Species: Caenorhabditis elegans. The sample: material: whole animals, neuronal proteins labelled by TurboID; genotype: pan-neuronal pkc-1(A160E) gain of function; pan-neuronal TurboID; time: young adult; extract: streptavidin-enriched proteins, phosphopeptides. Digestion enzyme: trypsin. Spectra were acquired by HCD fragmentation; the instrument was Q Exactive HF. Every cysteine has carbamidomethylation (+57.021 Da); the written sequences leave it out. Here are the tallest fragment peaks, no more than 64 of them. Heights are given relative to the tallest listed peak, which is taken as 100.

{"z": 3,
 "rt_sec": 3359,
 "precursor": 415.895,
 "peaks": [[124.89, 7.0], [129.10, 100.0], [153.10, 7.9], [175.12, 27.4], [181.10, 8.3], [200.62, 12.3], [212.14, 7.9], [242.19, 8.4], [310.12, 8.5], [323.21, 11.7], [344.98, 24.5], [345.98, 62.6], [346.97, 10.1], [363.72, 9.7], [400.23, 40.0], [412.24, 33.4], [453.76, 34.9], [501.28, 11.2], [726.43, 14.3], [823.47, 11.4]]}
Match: LKT[Phospho]PPKTPQR
Match probability: 0.99
PTMs: phosphorylation on T3
Matched intensity: 49%
Backbone bonds with an ion: 6 of 9
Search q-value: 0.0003
Protein match: Tyrosine-protein phosphatase 1 (ptp-1, P28191)
Protein positions: 313-322
Taxon: Caenorhabditis elegans
Labelled peaks: 175.12 [y1], 200.62 [y3^2], 242.19 [b2], 310.12 [int(KT[Phospho])], 323.21 [int(PPK)], 363.72 [y6^2], 400.23 [y3], 412.24 [y7^2], 453.76 [y8-H3PO4^2], 501.28 [y4], 726.43 [y6], 823.47 [y7]